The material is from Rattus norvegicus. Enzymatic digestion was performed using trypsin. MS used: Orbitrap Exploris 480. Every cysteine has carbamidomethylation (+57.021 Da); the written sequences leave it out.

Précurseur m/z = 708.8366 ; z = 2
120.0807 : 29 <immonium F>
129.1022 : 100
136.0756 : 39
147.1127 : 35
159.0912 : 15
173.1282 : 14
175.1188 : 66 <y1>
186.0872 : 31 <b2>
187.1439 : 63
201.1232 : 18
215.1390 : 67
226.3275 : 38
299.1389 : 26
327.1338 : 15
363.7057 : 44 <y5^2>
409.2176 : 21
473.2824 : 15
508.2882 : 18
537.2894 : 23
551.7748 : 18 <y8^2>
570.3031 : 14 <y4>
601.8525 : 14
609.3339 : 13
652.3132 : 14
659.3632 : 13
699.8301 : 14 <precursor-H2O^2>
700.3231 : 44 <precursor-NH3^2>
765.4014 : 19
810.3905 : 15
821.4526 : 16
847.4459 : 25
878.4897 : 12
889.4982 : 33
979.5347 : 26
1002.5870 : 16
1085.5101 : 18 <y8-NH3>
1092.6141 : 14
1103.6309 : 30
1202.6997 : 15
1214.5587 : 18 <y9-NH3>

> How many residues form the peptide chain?
A total of 11 residues.

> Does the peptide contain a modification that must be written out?
Modifications to report: none.

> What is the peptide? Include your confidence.
NAENFDRFFTR
Confidence: secure, 99%
Probable co-eluting peptide: TLVTLGKEDLSIK (2+, m/z 708.92): 147.1127 = y1, 215.1390 = b2, 889.4982 = y8, 1002.5870 = y9, 1103.6309 = y10, 1202.6997 = y11